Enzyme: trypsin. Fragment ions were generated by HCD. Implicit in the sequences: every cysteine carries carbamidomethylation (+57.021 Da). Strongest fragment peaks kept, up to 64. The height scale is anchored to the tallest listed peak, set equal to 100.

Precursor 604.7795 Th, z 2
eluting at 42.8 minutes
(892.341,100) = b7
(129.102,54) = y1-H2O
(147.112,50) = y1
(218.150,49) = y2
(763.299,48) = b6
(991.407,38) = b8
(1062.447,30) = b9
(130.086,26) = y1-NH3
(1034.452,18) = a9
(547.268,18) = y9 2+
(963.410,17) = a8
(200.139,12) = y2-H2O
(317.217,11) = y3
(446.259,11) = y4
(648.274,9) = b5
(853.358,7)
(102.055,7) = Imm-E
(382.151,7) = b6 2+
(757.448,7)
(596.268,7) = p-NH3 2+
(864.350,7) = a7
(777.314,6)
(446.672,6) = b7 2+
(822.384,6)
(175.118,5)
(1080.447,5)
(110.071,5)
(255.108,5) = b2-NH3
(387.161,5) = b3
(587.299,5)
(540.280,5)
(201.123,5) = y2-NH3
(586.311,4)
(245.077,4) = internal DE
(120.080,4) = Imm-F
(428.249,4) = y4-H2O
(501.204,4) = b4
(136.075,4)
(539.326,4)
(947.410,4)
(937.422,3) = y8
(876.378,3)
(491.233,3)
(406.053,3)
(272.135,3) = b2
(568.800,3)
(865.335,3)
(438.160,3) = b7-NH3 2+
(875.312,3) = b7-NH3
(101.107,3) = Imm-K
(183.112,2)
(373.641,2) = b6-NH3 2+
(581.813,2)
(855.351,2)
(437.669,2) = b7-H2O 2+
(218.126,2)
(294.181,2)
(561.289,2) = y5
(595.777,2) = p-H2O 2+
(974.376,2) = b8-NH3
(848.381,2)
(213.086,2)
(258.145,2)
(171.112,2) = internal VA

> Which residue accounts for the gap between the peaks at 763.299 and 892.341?
It works out to 129.042, which fits glutamate (E) (residue mass 129.043).

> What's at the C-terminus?
Lysine, K.

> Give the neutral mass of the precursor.
The m/z less the proton mass (1.00728), all multiplied by 2, is 1207.544 Da.

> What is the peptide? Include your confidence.
DRDNFDEVAK
Estimated probability: 0.99
Other contenders: none close

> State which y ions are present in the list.
y1, y2, y3, y4, y5, y8 and y9.

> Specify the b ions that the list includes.
b2, b3, b4, b5, b6, b7, b8 and b9.

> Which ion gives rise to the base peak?
Ion: b7. m/z: 892.341. Corresponds to the first 7 residues (DRDNFDE), charge 1+.